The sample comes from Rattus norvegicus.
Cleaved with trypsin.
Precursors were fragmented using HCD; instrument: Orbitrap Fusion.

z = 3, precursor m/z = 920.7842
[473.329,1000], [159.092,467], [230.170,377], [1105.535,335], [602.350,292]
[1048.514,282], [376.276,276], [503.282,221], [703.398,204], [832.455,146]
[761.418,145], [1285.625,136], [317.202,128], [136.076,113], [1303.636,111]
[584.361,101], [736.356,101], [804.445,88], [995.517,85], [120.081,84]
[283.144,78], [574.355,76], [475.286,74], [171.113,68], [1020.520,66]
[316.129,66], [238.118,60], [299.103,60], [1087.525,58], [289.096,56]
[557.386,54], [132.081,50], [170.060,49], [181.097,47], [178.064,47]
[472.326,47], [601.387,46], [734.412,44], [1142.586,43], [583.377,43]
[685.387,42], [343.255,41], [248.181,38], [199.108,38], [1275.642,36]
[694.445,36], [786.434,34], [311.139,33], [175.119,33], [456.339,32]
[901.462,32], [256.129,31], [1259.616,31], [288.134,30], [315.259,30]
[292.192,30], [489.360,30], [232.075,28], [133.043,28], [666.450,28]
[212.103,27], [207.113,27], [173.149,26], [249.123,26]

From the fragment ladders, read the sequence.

The precursor's neutral mass is 2759.331 Da, given m/z 920.7842 and charge 3+.

y ladder (C-terminus first), start = water + proton (19.018):
y1 376.276: +357.258 = K(+229.16)
y2 473.329: +97.053 = P
y3 601.387: +128.058 = Q
y4 761.418: +160.031 = C(+57.02)
y5 832.455: +71.037 = A
y6 995.517: +163.062 = Y
y7 1142.586: +147.069 = F
Last y -> MH+ (whole peptide): 1617.75 = a gap, left open

b ladder, read from the N-terminal end, beginning with a proton (1.007):
b1 317.202: +316.195 = S with the terminal +229.16
b2 503.282: +186.080 = W
b3 602.350: +99.068 = V
b4 703.398: +101.048 = T
b5 804.445: +101.047 = T
b7 1048.514: +244.069 = a gap that may be D + E, or M(+15.99) + P (this step gives no order)
b8 1105.535: +57.021 = G
b10 1303.636: +198.101 = a gap that may be P + T (this step gives no order)

Across the two ladders, b 1303.636 to the complement of y 1142.586: 315.12 = a gap that may be E + W (this step gives no order)

From these steps alone: (+229.16)-SWVTT[244.069 Da]G[198.101 Da][315.12 Da]FYAC(+57.02)QPK(+229.16).

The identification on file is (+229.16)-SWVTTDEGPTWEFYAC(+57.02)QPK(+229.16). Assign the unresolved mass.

DE accounts for the 244.069 gap (calc. 244.070).
PT accounts for the 198.101 gap (calc. 198.100).
WE accounts for the 315.12 gap (calc. 315.122).
Calculated mass 2759.331 Da; observed 2759.331 Da.

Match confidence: firm, 99%
Peaks accounted for:
376.276  y1
473.329  y2
601.387  y3
761.418  y4
832.455  y5
995.517  y6
1142.586  y7
317.202  b1
503.282  b2
602.350  b3
703.398  b4
804.445  b5
1048.514  b7
1105.535  b8
1303.636  b10
583.377  y3-H2O
584.361  y3-NH3
685.387  b4-H2O
786.434  b5-H2O
901.462  b6-H2O
1087.525  b8-H2O
1285.625  b10-H2O
475.286  a2
574.355  a3
1020.520  a7
1275.642  a10
171.113  internal PT-CO
181.097  internal PT-H2O
199.108  internal PT
232.075  internal AC(+57.02)
238.118  internal GPT-H2O
256.129  internal GPT
283.144  internal FY-CO
288.134  internal TW
289.096  internal C(+57.02)Q
311.139  internal FY
316.129  internal WE
120.081  imm. F
133.043  imm. C(cam)
136.076  imm. Y
159.092  imm. W
230.170  cleaved tag